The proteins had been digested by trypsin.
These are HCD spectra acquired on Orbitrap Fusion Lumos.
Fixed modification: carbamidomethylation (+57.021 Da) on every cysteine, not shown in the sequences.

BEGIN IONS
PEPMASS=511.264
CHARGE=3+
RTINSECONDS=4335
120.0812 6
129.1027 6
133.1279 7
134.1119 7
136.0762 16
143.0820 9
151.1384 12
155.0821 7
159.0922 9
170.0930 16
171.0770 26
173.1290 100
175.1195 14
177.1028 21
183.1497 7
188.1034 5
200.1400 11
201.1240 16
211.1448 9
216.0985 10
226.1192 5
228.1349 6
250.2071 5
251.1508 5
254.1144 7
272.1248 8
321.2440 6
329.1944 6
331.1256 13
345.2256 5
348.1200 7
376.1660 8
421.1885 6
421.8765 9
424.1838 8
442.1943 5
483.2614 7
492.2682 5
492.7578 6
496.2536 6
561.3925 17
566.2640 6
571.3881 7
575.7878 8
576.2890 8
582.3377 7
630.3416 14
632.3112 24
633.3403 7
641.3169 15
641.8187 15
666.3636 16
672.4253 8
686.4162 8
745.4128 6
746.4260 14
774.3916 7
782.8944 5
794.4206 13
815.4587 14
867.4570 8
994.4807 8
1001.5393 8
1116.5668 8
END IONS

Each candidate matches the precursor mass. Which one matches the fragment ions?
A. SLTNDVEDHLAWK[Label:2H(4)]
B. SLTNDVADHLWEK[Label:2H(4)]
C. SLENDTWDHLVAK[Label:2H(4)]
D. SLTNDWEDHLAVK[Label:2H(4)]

D - SLTNDWEDHLAVK[Label:2H(4)]. Matched b and y ions: 4 for A, 4 for B, 5 for C and 9 for D.

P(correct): 99%
Ion assignments:
y1-H2O	133.13
y1-NH3	134.11
y1	151.14
Imm-W	159.09
a2	173.13
b2	201.12
y2	250.21
y3	321.24
internal TND	331.13
y8-H2O(2+)	492.27
y8-NH3(2+)	492.76
y5	571.39
y6	686.42
y7	815.46
y8	1001.54
y9	1116.57